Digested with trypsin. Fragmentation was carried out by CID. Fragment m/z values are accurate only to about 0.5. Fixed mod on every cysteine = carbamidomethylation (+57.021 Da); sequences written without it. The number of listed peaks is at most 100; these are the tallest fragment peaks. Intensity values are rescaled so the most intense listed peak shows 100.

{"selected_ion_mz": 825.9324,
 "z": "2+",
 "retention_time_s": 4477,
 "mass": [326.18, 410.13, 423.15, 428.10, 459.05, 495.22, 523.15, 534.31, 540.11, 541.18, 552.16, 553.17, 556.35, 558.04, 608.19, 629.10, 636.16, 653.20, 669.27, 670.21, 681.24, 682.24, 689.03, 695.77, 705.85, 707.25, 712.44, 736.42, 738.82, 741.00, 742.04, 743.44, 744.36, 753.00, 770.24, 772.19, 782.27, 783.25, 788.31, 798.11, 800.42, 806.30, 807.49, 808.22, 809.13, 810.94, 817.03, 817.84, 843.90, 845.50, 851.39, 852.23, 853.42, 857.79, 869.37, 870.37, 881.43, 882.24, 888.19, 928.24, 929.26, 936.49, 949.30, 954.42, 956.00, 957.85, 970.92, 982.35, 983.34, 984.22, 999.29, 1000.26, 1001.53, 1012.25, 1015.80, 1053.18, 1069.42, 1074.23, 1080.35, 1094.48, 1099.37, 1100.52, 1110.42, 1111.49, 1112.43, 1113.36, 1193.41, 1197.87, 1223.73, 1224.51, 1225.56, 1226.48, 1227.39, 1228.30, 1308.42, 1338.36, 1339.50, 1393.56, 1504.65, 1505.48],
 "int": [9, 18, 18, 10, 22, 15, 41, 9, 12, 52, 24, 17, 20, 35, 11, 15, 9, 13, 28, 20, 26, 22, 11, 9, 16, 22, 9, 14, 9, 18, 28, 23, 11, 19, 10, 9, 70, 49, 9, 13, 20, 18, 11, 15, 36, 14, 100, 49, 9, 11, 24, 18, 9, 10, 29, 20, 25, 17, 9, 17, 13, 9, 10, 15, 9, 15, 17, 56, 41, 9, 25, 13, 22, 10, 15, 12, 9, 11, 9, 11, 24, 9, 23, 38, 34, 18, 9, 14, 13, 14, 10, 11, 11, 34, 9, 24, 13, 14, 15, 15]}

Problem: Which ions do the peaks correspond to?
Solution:
mz,ion
410.13,b5-H2O
423.15,y3
428.10,b5
523.15,b6-H2O
541.18,b6
552.16,y4
669.27,b7
681.24,y5
741.00,y13²⁺
770.24,b8
782.27,y6
817.03,p-H2O²⁺
851.39,b9-H2O
869.37,b9
870.37,b9 M+1
881.43,y7
882.24,y7 M+1
982.35,y8
983.34,y8 M+1
1099.37,b11
1100.52,b11 M+1
1110.42,y9
1504.65,b14
1505.48,b14 M+1

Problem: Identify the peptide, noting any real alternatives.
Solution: GLAADLQTVTEEYIK (very high)

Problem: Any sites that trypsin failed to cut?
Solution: There are none.

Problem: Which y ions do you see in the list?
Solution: y3, y4, y5, y6, y7, y8, y9 and y13.